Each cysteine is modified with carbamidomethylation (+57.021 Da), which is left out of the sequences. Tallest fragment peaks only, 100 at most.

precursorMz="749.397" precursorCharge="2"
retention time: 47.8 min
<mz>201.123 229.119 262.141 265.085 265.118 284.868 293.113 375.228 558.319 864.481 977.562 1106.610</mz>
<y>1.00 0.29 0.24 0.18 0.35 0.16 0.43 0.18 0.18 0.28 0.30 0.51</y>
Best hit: DLYELVNYLIDK (0.99)
Modified residues: none
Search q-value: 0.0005
Precursor neutral mass: 1496.779 Da
Residues the ladder does not order: D1-L2, V6-L9, D11-K12
Ions assigned:
- a2, 201.123
- b2, 229.119
- y2, 262.141
- YE-CO internal, 265.118
- YE internal, 293.113
- y3, 375.228
- y7, 864.481
- y8, 977.562
- y9, 1106.610

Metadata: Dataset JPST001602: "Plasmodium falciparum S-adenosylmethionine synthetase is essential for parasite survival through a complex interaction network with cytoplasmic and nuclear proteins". Sample conditions: organism: Plasmodium falciparum; strain: NF54; extract: streptavidin pull-down of biotinylated proteins; method: nanoLC-MS/MS Orbitrap Exploris 480 DDA positive mode. Cleavage enzyme: trypsin. How were the ions fragmented? By HCD.